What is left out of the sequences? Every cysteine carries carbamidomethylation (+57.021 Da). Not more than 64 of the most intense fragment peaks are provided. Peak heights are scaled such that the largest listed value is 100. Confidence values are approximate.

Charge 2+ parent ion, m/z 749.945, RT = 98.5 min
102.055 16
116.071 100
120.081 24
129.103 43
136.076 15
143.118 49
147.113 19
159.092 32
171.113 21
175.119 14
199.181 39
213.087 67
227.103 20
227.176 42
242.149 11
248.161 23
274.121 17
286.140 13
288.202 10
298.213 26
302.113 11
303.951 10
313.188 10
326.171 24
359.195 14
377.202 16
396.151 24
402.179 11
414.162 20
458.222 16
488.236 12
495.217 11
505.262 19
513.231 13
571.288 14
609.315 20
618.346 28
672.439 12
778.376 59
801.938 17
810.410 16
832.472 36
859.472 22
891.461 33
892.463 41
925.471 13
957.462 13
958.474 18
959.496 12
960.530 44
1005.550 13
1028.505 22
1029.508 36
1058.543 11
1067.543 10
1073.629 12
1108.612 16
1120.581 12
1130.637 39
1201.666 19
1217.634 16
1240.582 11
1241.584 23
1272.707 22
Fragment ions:
y8+	960.53
b2+	227.18
y10+	1130.64
a2+	199.18
y7+	832.47
b3+	298.21
y12+	1272.71
y11+	1201.67
y1+	175.12
y6+	672.44
AGL internal	242.15
LQC internal	402.18
y2+	288.20
LAAG internal	313.19
Peptide candidates:
1. LLAAGLQCSALLLR (secure)
Modifications: only the fixed ones
Chemical formula: C66H119N19O18S
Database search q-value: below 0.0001
Source protein: Cysteine sulfinic acid decarboxylase (Csad, Q9DBE0)
Position in protein: 306-319
Probable second peptide in the scan: GLDWVKEEAPDILCLQETK (3+), giving y1+ 147.11, b2+ 171.11, y2+ 248.16, b3+ 286.14, y3+ 377.20, y4+ 505.26, b5+ 571.29, y5+ 618.35, y6+ 778.38, y7+ 891.46, b9+ 1028.51, b11+ 1240.58

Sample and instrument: The sample was prepared from Mus musculus. Recorded for this sample: genotype: wild type; health: healthy. Digestion was done with trypsin. The peptide ions were fragmented by HCD; the mass spectrometer was Q Exactive HF-X.